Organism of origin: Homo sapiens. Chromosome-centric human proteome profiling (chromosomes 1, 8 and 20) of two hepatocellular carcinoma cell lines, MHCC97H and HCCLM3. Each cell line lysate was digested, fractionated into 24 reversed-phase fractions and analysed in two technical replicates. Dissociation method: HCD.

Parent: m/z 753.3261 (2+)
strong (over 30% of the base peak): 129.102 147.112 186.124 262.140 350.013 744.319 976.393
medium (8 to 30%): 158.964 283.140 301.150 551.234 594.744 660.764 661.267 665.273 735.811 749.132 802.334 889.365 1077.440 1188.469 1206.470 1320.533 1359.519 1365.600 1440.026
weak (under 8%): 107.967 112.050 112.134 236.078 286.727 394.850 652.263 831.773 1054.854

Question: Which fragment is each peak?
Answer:
y1-18: 129.102
y1: 147.112
b2: 186.124
y2: 262.140
b3-18: 283.140
b3: 301.150
y5: 551.234
y11-17(2+): 594.744
y12-17(2+): 652.263
y12(2+): 660.764
y12(2+) 13C: 661.267
y6: 665.273
p-18(2+): 744.319
y7: 802.334
y8: 889.365
y9: 976.393
y10: 1077.440
y11-17: 1188.469
y12: 1320.533
b13: 1359.519

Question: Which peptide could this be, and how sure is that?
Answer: GKDQTSSHNSSDDK
ID confidence: high

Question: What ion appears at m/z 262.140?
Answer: mz=262.140; ion=y2; description=the last 2 residues (DK), charge 1+